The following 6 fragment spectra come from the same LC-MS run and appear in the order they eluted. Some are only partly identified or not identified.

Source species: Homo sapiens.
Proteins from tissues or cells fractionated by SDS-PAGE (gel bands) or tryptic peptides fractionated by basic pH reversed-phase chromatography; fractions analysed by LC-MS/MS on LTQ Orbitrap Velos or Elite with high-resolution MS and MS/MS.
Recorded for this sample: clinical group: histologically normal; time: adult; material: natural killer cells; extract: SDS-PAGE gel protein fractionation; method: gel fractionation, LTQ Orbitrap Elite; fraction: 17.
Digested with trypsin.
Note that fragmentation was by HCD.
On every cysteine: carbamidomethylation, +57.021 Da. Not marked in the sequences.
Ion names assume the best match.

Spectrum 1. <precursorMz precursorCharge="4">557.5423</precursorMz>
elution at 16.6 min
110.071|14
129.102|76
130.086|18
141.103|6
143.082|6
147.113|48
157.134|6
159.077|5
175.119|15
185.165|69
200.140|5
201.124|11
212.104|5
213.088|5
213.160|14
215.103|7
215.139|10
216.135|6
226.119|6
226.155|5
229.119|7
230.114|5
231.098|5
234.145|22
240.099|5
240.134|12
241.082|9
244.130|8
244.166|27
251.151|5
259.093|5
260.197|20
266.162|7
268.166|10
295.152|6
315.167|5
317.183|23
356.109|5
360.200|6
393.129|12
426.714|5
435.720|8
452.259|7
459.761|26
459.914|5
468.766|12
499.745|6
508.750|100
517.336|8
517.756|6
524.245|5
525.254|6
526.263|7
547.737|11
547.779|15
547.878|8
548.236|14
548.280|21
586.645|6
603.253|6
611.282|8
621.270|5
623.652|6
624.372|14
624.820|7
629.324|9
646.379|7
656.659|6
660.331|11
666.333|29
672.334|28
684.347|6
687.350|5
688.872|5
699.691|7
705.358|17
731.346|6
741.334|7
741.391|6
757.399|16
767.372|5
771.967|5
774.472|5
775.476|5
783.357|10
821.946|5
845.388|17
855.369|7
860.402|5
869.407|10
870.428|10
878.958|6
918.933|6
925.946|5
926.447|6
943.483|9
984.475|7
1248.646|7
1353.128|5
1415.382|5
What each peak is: 147.11 [y1], 260.20 [y2], 517.34 [y4], 646.38 [y5], 216.14 [y5+++], 774.47 [y6], 452.26 [y7++], 1248.65 [y10], 624.82 [y10++], 688.87 [y11++], 757.40 [y12++], 878.96 [y14++], 943.48 [y15++], 629.32 [y15+++], 672.33 [y16+++], 705.36 [y17+++], 213.16 [b2], 984.48 [b16++], 656.66 [b16+++], 129.10 [y1-H2O], 130.09 [y1-NH3], 185.17 [a2], 110.07 [H immonium]
Top hit: LVEEDKHKSEEEKEKEIK, 99%
Precursor error: +1.0 ppm
Share of listed intensity explained: 35%
Measured neutral mass: 2226.140 Da

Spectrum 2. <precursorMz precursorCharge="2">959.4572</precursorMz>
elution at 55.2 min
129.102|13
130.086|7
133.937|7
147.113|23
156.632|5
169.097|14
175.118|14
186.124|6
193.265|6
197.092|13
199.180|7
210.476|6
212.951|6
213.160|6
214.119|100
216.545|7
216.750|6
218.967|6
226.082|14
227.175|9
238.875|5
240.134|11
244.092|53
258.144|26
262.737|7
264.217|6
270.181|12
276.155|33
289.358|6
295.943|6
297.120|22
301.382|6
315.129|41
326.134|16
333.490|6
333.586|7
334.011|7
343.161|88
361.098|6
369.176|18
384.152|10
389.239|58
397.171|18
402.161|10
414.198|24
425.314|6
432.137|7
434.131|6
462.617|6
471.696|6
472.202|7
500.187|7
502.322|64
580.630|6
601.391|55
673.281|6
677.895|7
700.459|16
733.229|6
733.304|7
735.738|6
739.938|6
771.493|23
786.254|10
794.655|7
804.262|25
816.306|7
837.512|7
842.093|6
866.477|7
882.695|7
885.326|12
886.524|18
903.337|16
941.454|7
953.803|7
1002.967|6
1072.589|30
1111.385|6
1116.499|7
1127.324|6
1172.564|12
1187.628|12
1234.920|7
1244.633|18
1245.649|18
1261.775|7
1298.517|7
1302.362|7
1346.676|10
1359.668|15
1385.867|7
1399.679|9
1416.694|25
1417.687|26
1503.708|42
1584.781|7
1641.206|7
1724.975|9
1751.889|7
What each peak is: 147.11 [y1], 276.16 [y2], 389.24 [y3], 502.32 [y4], 601.39 [y5], 700.46 [y6], 771.49 [y7], 886.52 [y8], 1072.59 [y10], 1244.63 [y12], 1359.67 [y13], 1416.69 [y14], 1503.71 [y15], 214.12 [b2], 343.16 [b3], 414.20 [b4], 673.28 [b7], 129.10 [y1-H2O], 130.09 [y1-NH3], 258.14 [y2-H2O], 197.09 [b2-NH3], 326.13 [b3-NH3], 397.17 [b4-NH3], 885.33 [b10-NH3], 1298.52 [b14-H2O], 186.12 [a2], 199.18 [internal-IL-CO], 213.16 [internal-VI], 226.08 [internal-NE-H2O], 227.18 [internal-IL], 244.09 [internal-NE], 270.18 [internal-AVV], 297.12 [internal-NEA-H2O], 315.13 [internal-NEA], 402.16 [internal-NEAS], 425.31 [internal-VVIL], 1417.69 [y14 M+1]
Top hit: VNEASGDGDGEDAVVILEK as its M+1 isotope, 90%
Share of listed intensity explained: 66%
Measured neutral mass: 1916.900 Da (M+1 peak)

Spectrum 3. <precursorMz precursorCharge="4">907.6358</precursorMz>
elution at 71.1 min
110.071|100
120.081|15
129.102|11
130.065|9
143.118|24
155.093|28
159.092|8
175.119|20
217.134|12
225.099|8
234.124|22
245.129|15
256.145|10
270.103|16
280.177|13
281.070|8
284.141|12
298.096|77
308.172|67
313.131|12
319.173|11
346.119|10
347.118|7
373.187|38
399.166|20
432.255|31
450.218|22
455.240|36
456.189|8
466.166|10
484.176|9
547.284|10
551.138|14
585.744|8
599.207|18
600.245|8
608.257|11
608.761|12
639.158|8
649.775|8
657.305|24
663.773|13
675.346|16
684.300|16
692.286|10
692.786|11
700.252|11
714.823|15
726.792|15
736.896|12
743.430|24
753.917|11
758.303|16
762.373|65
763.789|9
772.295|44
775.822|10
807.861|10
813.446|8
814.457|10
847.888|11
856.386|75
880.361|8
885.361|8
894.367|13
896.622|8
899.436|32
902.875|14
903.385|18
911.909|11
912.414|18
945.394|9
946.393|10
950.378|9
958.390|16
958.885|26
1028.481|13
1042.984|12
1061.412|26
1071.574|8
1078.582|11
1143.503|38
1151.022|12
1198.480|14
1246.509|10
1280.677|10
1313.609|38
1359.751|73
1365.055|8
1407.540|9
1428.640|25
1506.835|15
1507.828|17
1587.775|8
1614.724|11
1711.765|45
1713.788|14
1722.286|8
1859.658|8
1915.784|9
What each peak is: 175.12 [y1], 319.17 [y3], 432.26 [y4], 547.28 [y5], 675.35 [y6], 762.37 [y7], 899.44 [y8], 450.22 [y8++], 1028.48 [y9], 1143.50 [y10], 1313.61 [y12], 657.31 [y12++], 1428.64 [y13], 714.82 [y13++], 1614.72 [y14], 807.86 [y14++], 1711.77 [y15], 856.39 [y15++], 1151.02 [y20++], 298.10 [b2], 484.18 [b3], 599.21 [b4], 700.25 [b5], 946.39 [b7], 1061.41 [b8], 1198.48 [b9], 663.77 [b10++], 692.29 [b11++], 772.30 [b12++], 894.37 [b14++], 1915.78 [b15], 958.39 [b15++], 847.89 [y15-NH3++], 911.91 [y16-NH3++], 466.17 [b3-H2O], 763.79 [b12-NH3++], 885.36 [b14-H2O++], 270.10 [a2], 456.19 [a3], 902.88 [p-H2O++++], 217.13 [internal-PF-CO], 225.10 [internal-HS], 245.13 [internal-PF], 256.15 [internal-PW-CO], 284.14 [internal-PW], 346.12 [internal-QGC], 347.12 [internal-CW], 373.19 [internal-PFQ], 399.17 [internal-PWD], 684.30 [internal-PWDGLD], 110.07 [H immonium], 120.08 [F immonium], 159.09 [W immonium], 692.79 [b11++ M+1], 912.41 [y16-NH3++ M+1], 958.89 [b15++ M+1]
Top hit: HCWDTFVDHQGCPFQPWDGLDEHSQDLSGR as its M+1 isotope, 90%
Share of listed intensity explained: 64%
Measured neutral mass: 3626.514 Da (M+1 peak)

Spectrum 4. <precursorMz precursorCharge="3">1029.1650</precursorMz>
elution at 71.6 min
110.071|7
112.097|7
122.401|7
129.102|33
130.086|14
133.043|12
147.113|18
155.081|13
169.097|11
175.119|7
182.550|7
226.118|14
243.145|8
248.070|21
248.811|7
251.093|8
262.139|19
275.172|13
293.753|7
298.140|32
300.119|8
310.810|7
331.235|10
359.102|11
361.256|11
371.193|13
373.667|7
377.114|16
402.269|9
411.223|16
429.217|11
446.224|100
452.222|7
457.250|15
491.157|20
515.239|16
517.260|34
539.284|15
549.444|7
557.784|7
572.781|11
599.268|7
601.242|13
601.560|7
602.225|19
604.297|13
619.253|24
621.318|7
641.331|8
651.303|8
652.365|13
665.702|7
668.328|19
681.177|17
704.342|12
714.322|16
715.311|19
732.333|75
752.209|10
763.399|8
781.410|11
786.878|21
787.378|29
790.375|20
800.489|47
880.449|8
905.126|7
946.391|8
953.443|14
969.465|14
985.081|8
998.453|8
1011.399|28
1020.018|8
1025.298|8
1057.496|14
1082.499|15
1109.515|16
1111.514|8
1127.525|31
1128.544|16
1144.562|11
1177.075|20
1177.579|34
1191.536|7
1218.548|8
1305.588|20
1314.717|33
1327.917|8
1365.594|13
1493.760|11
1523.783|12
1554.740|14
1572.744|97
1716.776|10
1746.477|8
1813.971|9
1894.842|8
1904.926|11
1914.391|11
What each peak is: 147.11 [y1], 262.14 [y2], 446.22 [y4], 517.26 [y5], 604.30 [y6], 790.38 [y7], 953.44 [y8], 1218.55 [y10], 1305.59 [y11], 1572.74 [y14], 786.88 [y14++], 1128.54 [y20++], 1177.08 [y21++], 248.07 [b2], 377.11 [b3], 491.16 [b4], 619.25 [b5], 732.33 [b6], 515.24 [b9++], 129.10 [y1-H2O], 130.09 [y1-NH3], 1554.74 [y14-H2O], 359.10 [b3-H2O], 601.24 [b5-H2O], 602.23 [b5-NH3], 714.32 [b6-H2O], 715.31 [b6-NH3], 133.04 [a1], 704.34 [a6], 155.08 [internal-PG], 169.10 [internal-PA], 243.15 [internal-NK], 298.14 [internal-PAE], 300.12 [internal-PSD], 371.19 [internal-ELQ], 411.22 [internal-LPAE], 539.28 [internal-PAELQ], 668.33 [internal-PAELQE], 110.07 [H immonium], 787.38 [y14++ M+1], 1177.58 [y21++ M+1]
Top hit: CSENKLPAELQELPGLSHQYWSAPSDK as its M+1 isotope, 90%
Share of listed intensity explained: 59%
Measured neutral mass: 3084.473 Da (M+1 peak)

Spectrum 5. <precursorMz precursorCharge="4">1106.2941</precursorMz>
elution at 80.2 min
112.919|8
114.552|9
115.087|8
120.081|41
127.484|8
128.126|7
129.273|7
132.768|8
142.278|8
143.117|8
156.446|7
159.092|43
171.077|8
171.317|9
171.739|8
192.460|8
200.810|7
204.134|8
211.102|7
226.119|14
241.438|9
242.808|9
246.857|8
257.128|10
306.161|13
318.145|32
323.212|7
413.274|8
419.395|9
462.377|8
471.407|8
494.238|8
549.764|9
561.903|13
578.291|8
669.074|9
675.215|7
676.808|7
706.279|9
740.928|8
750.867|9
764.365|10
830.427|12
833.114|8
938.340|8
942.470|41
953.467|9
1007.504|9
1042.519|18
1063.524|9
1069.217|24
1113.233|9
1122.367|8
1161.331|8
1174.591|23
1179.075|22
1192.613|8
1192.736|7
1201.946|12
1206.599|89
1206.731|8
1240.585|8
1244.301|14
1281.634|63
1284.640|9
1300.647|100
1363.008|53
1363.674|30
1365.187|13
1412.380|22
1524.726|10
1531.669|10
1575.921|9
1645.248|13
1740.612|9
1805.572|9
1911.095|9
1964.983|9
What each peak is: 942.47 [y17++], 1042.52 [y19++], 1179.08 [y21++], 1069.22 [y30+++], 1206.60 [y33+++], 1281.63 [y35+++], 1300.65 [y36+++], 1524.73 [b27++], 171.08 [b2-H2O], 318.15 [b3-H2O], 226.12 [internal-PQ], 120.08 [F immonium], 159.09 [W immonium]
Top hit: STFWGPQPWEGRPPATGLVSWAEPEQRPEASVQFGSPQAR as its M+1 isotope, 60%
Measured neutral mass: 4421.147 Da (M+1 peak)

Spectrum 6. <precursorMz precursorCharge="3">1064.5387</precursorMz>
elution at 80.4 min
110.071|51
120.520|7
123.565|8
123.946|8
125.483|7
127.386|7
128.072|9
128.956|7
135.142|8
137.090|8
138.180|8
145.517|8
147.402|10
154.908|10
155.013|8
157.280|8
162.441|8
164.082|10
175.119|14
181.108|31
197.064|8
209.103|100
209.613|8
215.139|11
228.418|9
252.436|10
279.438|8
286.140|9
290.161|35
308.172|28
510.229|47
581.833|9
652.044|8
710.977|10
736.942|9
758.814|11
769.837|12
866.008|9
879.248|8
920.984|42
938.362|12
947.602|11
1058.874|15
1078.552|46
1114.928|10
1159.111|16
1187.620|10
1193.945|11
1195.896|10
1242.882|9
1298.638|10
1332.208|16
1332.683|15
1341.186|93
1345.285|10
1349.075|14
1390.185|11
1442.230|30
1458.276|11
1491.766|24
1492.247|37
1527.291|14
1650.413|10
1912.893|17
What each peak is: 175.12 [y1], 920.98 [y15++], 1078.55 [y18++], 1341.19 [y23++], 1442.23 [y25++], 1491.77 [y26++], 1527.29 [y27++], 209.10 [b2], 308.17 [b3], 510.23 [b5], 1332.21 [y23-H2O++], 1332.68 [y23-NH3++], 1390.19 [y24-NH3++], 290.16 [b3-H2O], 181.11 [a2], 110.07 [H immonium]
Top hit: HAVSDPSILDSLDLNEDEREVLINNINR as its M+1 isotope, 90%
Share of listed intensity explained: 55%
Measured neutral mass: 3190.594 Da (M+1 peak)